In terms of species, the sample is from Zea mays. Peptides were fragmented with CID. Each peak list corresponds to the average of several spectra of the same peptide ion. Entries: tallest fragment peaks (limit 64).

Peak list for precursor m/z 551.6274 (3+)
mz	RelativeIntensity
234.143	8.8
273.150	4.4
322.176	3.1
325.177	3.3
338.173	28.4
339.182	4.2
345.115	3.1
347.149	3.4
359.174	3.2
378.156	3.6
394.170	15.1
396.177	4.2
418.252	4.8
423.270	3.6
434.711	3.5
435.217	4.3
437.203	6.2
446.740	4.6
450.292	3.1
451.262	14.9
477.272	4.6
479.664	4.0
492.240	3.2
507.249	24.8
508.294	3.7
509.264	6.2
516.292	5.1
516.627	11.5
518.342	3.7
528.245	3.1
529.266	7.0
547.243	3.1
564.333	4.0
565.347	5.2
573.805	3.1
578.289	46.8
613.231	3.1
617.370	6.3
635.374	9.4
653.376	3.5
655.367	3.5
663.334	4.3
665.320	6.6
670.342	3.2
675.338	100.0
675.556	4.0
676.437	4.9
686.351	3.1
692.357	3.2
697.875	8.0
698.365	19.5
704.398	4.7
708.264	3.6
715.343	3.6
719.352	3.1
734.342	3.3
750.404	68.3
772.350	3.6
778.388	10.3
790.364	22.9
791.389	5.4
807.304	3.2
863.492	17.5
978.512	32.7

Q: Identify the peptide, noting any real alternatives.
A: SLLHLADLDPALC(+57.02)SK, probability 0.99

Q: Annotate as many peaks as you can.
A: y2 = 234.143, y6(2+) = 338.173, y3 = 394.170, a4 = 423.270, internal-HLAD = 437.203, b4 = 451.262, y4 = 507.249, b5 = 564.333, b11(2+) = 573.805, y5 = 578.289, b6-18 = 617.370, b6 = 635.374, y12(2+) = 670.342, y6 = 675.338, b7 = 750.404, y7-18 = 772.350, y7 = 790.364, b8 = 863.492, b9 = 978.512

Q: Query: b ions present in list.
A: b4, b5, b6, b7, b8, b9 and b11.

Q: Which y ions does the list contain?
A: y2, y3, y4, y5, y6, y7 and y12.